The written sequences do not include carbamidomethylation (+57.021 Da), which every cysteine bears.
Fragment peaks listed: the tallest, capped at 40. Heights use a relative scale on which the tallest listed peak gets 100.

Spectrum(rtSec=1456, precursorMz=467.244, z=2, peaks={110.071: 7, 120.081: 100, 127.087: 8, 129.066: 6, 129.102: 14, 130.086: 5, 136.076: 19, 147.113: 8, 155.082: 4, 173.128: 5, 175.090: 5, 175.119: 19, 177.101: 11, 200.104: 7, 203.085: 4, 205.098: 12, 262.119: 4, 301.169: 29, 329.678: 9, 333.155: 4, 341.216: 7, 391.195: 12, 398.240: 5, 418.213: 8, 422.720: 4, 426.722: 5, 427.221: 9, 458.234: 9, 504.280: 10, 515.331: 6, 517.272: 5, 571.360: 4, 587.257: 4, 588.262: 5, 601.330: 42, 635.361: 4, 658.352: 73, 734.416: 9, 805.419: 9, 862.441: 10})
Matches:
#1 AGFGPLSER [0.99]
Modifications: none
Chemical formula: C41H64N12O13
Theoretical neutral mass: 932.4716 Da
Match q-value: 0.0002
Measured neutral mass: 932.473 Da
Order not fixed by the main ion series: S7-E8
Annotation:
- 175.12: y1
- 391.20: y3
- 504.28: y4
- 601.33: y5
- 301.17: y5^2
- 658.35: y6
- 329.68: y6^2
- 805.42: y7
- 862.44: y8
- 129.07: b2
- 333.16: b4
- 422.72: y8-18^2
- 458.23: precursor-18^2
- 127.09: internal-GP-28
- 155.08: internal-GP
- 177.10: internal-GF-28
- 205.10: internal-GF
- 262.12: internal-GFG
- 427.22: internal-PLSE
- 120.08: immonium F

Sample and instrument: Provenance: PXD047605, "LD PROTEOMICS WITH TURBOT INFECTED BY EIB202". Sampled organism(s): Scophthalmus maximus. Conditions of this sample: material: liver lipid droplets; time: 48 hours post-injection; treatment: PBS injection (control). The peptides come from proteins digested with trypsin. Peptides were fragmented with HCD and the spectra were recorded on Q Exactive HF.